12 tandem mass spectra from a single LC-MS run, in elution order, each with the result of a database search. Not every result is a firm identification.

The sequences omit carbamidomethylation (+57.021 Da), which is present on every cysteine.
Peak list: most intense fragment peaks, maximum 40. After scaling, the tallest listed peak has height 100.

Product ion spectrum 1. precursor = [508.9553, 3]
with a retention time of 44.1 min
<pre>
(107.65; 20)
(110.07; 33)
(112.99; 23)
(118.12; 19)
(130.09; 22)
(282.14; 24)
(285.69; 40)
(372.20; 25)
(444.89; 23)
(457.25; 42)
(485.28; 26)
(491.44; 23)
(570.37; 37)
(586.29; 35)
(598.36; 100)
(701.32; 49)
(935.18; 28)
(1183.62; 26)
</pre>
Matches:
1. TNRLIIIDEANPR (0.99)
Ion assignments:
- 598.36: b5+
- 701.32: y6+
- 457.25: y4+
- 570.37: a5+
- 586.29: y5+
- 485.28: b4+
- 372.20: b3+

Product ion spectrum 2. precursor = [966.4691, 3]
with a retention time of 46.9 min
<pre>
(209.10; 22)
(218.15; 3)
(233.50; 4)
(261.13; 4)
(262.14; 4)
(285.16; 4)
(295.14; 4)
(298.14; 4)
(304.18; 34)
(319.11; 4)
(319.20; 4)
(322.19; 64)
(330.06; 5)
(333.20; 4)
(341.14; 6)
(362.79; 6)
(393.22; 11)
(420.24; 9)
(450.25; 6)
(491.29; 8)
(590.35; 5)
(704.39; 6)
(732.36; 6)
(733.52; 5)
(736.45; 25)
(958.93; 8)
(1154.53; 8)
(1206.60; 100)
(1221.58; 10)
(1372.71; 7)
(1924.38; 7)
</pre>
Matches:
1. AIHAGFTSVM[Oxidation]IDASHHPFEENVATTAK (0.90)
Ion assignments:
- 1206.60: y11+
- 322.19: b3+
- 304.18: b3-H2O+
- 209.10: HA internal
- 393.22: b4+
- 420.24: y4+
- 491.29: y5+
- 1154.53: b21++
- 732.36: y13-NH3++
- 450.25: b5+
- 704.39: y7+
- 590.35: y6+
- 319.20: y3+
- 261.13: M[Oxidation]I internal
- 285.16: NVA internal
- 218.15: y2+

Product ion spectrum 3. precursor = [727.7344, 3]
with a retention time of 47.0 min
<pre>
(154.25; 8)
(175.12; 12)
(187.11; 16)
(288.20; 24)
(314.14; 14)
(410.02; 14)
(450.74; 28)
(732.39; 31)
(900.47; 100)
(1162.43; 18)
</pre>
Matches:
1. RLQKLLEESPSPALDSEIR (0.60)
2. other (0.40)
Ion assignments:
- 900.47: y8+
- 732.39: y6+
- 450.74: y8++
- 288.20: y2+
- 314.14: ESP internal
- 175.12: y1+

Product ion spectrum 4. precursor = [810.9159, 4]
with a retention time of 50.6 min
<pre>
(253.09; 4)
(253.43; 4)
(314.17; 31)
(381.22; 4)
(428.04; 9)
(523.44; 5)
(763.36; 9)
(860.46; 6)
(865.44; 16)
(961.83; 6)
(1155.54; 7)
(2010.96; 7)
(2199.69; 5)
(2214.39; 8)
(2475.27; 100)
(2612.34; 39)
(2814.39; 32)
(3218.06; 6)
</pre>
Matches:
1. AELLSDHPAVVFEDRTLSYRTLHEQSAR (0.60)
2. other (0.40)
Ion assignments:
- 2475.27: y21+
- 2612.34: y22+
- 2814.39: y24+
- 314.17: b3+
- 253.09: DH internal

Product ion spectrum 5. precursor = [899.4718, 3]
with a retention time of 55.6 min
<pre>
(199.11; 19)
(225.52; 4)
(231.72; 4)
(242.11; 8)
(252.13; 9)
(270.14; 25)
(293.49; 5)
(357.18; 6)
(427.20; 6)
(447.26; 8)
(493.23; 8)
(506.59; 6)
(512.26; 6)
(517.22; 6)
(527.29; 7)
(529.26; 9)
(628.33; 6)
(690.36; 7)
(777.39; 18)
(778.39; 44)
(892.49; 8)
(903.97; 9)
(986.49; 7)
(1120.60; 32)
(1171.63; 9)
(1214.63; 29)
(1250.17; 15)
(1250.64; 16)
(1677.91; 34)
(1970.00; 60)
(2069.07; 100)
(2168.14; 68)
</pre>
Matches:
1. TPASTAVVYEGTKLTYRELNAAANR (0.90)
Ion assignments:
- 2069.07: y18+
- 2168.14: y19+
- 1970.00: y17+
- 1677.91: y15+
- 270.14: b3+
- 199.11: b2+
- 903.97: y16++
- 252.13: b3-H2O+
- 529.26: b6+
- 357.18: b4+
- 628.33: b7+

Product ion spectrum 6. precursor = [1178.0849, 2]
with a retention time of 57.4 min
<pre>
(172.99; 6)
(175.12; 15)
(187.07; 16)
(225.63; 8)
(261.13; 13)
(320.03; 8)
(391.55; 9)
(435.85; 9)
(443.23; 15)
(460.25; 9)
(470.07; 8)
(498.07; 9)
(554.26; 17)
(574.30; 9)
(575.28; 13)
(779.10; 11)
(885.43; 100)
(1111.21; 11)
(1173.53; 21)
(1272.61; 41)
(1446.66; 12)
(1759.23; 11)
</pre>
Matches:
1. VNVGEETLQIVCGAPNVDQGQK (0.60)
2. other (0.40)
Ion assignments:
- 885.43: y8+
- 1272.61: y12+
- 1173.53: y11+
- 554.26: PNVDQ internal
- 187.07: GE internal
- 443.23: y4-NH3+
- 575.28: y5+
- 460.25: y4+

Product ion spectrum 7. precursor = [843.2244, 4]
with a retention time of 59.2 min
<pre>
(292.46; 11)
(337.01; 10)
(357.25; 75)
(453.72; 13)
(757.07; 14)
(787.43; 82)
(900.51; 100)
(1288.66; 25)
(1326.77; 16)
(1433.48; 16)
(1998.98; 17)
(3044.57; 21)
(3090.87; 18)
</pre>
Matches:
1. TLETFKPVNSGTLASLGRKDAVAIIGANSTPLK (0.60)
2. other (0.40)
Ion assignments:
- 900.51: y9+
- 787.43: y8+
- 357.25: y3+

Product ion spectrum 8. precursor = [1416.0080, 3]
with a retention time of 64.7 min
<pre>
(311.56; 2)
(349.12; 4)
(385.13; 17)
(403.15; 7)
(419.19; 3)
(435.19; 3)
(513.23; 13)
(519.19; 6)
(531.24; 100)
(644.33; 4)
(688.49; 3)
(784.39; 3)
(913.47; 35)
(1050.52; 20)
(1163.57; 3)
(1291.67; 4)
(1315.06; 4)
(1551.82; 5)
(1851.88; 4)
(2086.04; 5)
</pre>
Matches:
1. STNSM[Oxidation]INTGSAASIVYQQGAYYANGEFIQIHPTAIPGDDK (0.60)
2. other (0.40)
Ion assignments:
- 531.24: y5+
- 913.47: y9+
- 1050.52: y10+
- 385.13: PGDD internal
- 513.23: y5-H2O+
- 519.19: b5-H2O+
- 2086.04: y19+
- 1551.82: y14+
- 1851.88: b18-H2O+
- 1291.67: y12+
- 644.33: y6+

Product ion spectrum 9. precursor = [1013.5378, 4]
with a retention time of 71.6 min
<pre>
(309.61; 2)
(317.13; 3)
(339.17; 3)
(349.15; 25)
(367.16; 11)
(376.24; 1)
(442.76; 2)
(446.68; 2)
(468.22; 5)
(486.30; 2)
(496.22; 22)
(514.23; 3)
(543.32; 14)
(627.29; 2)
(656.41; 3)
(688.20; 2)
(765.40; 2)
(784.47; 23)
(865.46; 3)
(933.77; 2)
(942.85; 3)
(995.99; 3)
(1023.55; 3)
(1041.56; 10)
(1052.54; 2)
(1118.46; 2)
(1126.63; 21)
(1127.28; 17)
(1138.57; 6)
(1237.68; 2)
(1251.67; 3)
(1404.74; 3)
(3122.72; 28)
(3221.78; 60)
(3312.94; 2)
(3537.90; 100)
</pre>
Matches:
1. [Gln->pyro-Glu]-QPASFCGVVGLKPTYGRVSRYGLVAFASSLDQIGPITR (0.90)
Ion assignments:
- 3537.90: y33+
- 3221.78: y30+
- 3122.72: y29+
- 349.15: b4-H2O+
- 784.47: y7+
- 496.22: b5-H2O+
- 1126.63: y32+++
- 543.32: y5+
- 367.16: b4+
- 339.17: a4+
- 656.41: y6+
- 514.23: b5+
- 1404.74: y13+
- 1023.55: y19-H2O++
- 317.13: CGV internal
- 486.30: y4+

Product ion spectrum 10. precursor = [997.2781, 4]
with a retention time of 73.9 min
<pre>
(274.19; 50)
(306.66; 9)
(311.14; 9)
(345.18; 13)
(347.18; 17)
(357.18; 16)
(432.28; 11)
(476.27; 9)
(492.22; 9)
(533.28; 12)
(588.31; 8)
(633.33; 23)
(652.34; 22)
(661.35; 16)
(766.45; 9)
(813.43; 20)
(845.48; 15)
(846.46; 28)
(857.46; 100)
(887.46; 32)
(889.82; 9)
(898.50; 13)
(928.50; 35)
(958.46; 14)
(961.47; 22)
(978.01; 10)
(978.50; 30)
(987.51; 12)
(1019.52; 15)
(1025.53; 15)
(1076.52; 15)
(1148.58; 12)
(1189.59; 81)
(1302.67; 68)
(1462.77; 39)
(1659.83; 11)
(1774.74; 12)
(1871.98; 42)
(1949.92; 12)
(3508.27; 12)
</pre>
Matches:
1. HINSSLLENRIGQYFVTINKNELLLDDLQELESK (0.90)
Ion assignments:
- 1189.59: y10+
- 1302.67: y11+
- 1871.98: b16+
- 1462.77: b13+
- 978.50: b17-NH3++
- 846.46: y7+
- 652.34: b6+
- 961.47: y8+
- 813.43: b14++
- 347.18: b3-H2O+
- 357.18: LEN internal
- 1076.52: y9+
- 345.18: y3-H2O+
- 978.01: b17-H2O++
- 311.14: YF internal
- 476.27: y4+

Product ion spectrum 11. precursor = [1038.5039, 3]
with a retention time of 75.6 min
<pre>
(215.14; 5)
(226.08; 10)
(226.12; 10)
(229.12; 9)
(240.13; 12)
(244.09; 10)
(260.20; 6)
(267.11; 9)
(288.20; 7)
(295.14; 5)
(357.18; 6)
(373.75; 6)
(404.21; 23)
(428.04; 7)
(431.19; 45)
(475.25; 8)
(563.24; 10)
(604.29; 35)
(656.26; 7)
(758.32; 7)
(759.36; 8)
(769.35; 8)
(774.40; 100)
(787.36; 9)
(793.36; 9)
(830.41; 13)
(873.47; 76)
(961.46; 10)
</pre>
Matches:
1. AENYSLEVGSGSFIPGFEDQLVGLEAGAEK (0.60)
2. other (0.40)
Ion assignments:
- 774.40: y8+
- 873.47: y9+
- 431.19: PGFE internal
- 604.29: y6+
- 404.21: y4+
- 830.41: y16++
- 226.08: EN-H2O internal
- 244.09: EN internal
- 229.12: EV internal
- 475.25: y5+
- 357.18: DQL internal

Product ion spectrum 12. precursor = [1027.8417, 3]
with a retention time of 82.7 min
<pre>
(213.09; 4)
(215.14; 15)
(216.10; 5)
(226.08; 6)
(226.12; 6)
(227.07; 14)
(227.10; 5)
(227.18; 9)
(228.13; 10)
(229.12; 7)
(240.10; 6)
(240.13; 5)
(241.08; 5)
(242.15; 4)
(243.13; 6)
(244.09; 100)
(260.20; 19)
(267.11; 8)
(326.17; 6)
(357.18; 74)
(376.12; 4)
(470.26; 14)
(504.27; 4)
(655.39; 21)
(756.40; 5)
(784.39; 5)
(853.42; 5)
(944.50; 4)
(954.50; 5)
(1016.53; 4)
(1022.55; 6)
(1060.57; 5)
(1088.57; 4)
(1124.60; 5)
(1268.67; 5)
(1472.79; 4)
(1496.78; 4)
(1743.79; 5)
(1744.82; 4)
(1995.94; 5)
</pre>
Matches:
1. DQLIITGIYAHIGCLVTACEAFMEDIK (0.90)
Ion assignments:
- 244.09: b2+
- 357.18: b3+
- 260.20: y2+
- 215.14: IT internal
- 470.26: b4+
- 227.07: b2-NH3+
- 227.18: LI internal
- 229.12: DI internal
- 226.08: b2-H2O+
- 216.10: a2+
- 853.42: y7+
- 1743.79: y15+
- 376.12: MED internal
- 242.15: QL internal
- 504.27: y4+

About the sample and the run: Proteomics-type runs of Bacillus samples. The sample: organism: Bacillus sp. Proteins were digested with trypsin.